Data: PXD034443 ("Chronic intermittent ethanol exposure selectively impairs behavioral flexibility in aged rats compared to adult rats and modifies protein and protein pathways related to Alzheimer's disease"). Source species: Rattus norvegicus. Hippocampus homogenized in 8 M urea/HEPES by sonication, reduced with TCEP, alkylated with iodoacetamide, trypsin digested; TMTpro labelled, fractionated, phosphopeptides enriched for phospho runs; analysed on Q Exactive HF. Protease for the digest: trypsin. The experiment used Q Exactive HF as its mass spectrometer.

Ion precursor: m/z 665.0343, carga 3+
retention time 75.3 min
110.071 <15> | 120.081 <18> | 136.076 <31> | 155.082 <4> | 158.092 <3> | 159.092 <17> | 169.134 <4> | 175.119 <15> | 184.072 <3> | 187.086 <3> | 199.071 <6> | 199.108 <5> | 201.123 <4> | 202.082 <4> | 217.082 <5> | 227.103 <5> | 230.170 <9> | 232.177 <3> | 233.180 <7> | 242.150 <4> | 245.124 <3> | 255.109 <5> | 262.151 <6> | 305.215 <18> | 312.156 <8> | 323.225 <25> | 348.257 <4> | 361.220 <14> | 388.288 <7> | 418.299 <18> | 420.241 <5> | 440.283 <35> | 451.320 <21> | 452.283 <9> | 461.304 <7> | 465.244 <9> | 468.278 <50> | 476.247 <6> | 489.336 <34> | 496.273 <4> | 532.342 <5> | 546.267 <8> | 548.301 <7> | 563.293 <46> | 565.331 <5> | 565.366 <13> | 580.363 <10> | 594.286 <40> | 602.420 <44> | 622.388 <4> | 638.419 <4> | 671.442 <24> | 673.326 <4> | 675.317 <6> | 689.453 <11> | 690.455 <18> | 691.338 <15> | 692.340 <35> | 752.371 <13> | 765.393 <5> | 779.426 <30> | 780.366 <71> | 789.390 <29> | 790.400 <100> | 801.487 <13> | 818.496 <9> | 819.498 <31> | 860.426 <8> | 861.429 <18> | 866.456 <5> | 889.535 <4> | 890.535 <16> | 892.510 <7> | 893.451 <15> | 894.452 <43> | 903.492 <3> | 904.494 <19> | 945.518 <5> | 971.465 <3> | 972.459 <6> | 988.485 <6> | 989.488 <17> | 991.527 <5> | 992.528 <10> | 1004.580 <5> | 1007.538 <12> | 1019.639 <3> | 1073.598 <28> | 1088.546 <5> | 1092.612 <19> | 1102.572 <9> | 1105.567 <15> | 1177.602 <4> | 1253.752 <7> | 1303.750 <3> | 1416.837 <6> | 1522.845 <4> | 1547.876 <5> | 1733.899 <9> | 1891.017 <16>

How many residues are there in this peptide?
Its length is 16 residues.

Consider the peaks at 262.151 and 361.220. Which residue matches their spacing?
The interval measures 99.069 and matches valine (V), residue mass 99.068.

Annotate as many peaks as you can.
y1 (175.12) | y2 (262.15) | y3 (361.22) | y4 (476.25) | y6 (691.34) | y7 (790.40) | y8 (903.49) | b1 (418.30) | b2 (489.34) | b3 (602.42) | b4 (689.45) | b5 (818.50) | b6 (889.54) | y1-NH3 (158.09) | y2-NH3 (245.12) | y6-H2O (673.33) | b4-H2O (671.44) | tag ion (305.22)

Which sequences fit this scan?
[TMTpro]-LALSEANSLVQSDVSR, almost certain, 99%

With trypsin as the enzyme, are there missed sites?
Zero missed sites.